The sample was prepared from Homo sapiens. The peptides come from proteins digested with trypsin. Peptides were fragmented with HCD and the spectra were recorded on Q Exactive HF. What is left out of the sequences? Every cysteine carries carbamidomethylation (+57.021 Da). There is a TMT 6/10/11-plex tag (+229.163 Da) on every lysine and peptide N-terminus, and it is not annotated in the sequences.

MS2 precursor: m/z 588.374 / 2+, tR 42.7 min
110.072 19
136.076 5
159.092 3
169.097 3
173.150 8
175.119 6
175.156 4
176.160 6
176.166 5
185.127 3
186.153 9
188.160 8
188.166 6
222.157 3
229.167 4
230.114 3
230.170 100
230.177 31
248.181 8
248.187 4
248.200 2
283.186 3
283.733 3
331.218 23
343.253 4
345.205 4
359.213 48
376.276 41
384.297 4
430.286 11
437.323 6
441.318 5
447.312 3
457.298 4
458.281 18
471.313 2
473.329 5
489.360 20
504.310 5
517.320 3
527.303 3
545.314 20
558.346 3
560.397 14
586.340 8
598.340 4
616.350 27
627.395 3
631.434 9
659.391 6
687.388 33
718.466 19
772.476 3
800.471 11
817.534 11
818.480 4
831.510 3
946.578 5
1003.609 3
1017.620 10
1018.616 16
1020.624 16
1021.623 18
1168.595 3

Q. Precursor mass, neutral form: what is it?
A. It comes to 1174.733 Da, via (m/z − 1.00728) × 2.

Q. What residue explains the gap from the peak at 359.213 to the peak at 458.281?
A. That is a gap of 99.068, so it matches valine (V) (residue mass 99.068).

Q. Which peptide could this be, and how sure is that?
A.
  EVSAALK (confidence 99%)

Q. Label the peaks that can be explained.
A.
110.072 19 ?
136.076 5 ?
159.092 3 ?
169.097 3 ?
173.150 8 ?
175.119 6 ?
175.156 4 ?
176.160 6 ?
176.166 5 ?
185.127 3 internal AL
186.153 9 ?
188.160 8 ?
188.166 6 ?
222.157 3 ?
229.167 4 ?
230.114 3 internal SAA
230.170 100 tag ion
230.177 31 ?
248.181 8 ?
248.187 4 ?
248.200 2 ?
283.186 3 ?
283.733 3 ?
331.218 23 a1
343.253 4 ?
345.205 4 ?
359.213 48 b1
376.276 41 y1
384.297 4 ?
430.286 11 a2
437.323 6 ?
441.318 5 ?
447.312 3 ?
457.298 4 ?
458.281 18 b2
471.313 2 ?
473.329 5 ?
489.360 20 y2
504.310 5 ?
517.320 3 a3
527.303 3 b3-18
545.314 20 b3
558.346 3 ?
560.397 14 y3
586.340 8 ?
598.340 4 b4-18
616.350 27 b4
627.395 3 ?
631.434 9 y4
659.391 6 a5
687.388 33 b5
718.466 19 y5
772.476 3 a6
800.471 11 b6
817.534 11 y6
818.480 4 ?
831.510 3 ?
946.578 5 ?
1003.609 3 ?
1017.620 10 ?
1018.616 16 ?
1020.624 16 ?
1021.623 18 ?
1168.595 3 ?

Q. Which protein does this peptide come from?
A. Glutamyl-tRNA(Gln) amidotransferase subunit A, mitochondrial (QRSL1, Q9H0R6), residues 8 to 14.

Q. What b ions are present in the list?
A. b1, b2, b3, b4, b5 and b6.